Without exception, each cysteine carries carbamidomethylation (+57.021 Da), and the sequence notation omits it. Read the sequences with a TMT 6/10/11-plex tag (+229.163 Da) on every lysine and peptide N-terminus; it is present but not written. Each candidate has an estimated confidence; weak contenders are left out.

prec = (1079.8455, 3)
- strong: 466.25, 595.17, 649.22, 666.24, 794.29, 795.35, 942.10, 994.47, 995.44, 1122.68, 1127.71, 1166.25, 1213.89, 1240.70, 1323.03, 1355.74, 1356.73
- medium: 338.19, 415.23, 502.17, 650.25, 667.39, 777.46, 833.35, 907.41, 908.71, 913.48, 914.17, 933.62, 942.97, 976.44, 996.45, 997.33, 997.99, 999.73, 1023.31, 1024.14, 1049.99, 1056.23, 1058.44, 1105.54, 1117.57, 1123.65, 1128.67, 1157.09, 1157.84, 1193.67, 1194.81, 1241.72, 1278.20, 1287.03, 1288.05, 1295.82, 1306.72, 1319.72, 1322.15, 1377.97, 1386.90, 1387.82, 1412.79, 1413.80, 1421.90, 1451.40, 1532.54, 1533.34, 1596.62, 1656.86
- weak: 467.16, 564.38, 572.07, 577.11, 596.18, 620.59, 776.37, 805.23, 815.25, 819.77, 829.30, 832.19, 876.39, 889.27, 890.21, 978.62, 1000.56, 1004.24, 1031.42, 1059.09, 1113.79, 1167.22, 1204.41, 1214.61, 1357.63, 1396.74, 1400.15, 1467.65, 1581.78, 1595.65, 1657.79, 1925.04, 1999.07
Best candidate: NASFPSYMLDGPFCDLAQSIQAEQYR, almost certain
Mass error: +1.1 ppm | Intensity explained: 71% | Bonds covered: 21 of 25 | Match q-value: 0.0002 | Protein match: Glucosamine-6-phosphate deaminase (PAPYR_5649, A0ABQ8UHG3) | Species: Paratrimastix pyriformis | Measured neutral mass: 3236.515 Da
Peak labels: 338.19: y2; 466.25: y3; 595.17: y4; 666.24: y5; 794.29: y6; 907.41: y7; 994.47: y8; 1193.67: y10; 1306.72: y11; 1421.90: y12; 1581.78: y13; 913.48: y15++; 942.10: y16++; 999.73: y17++; 1056.23: y18++; 415.23: b2; 502.17: b3; 649.22: b4; 833.35: b6; 1127.71: b8; 1240.70: b9; 1355.74: b10; 1656.86: b13; 908.71: b14++; 1023.31: b16++; 1058.44: b17++; 1166.25: b19++; 1322.15: b22++; 1386.90: b23++; 1532.54: b25++; 577.11: y4-H2O; 776.37: y6-H2O; 976.44: y8-H2O; 1105.54: y9-NH3; 1157.09: b19-H2O++; 1213.89: b20-H2O++; 1122.68: y9 or b18++; 467.16: y3 isotope; 596.18: y4 isotope; 650.25: b4 isotope; 667.39: y5 isotope; 795.35: y6 isotope; 995.44: y8 isotope; 1128.67: b8 isotope; 1194.81: y10 isotope; 1241.72: b9 isotope; 1356.73: b10 isotope; 1657.79: b13 isotope

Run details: Organism(s): Paratrimastix pyriformis. Proteins were digested with trypsin. For these measurements the instrument was Orbitrap Fusion and fragmentation was done by CID. Expect fragment mass errors of up to 0.5 m/z.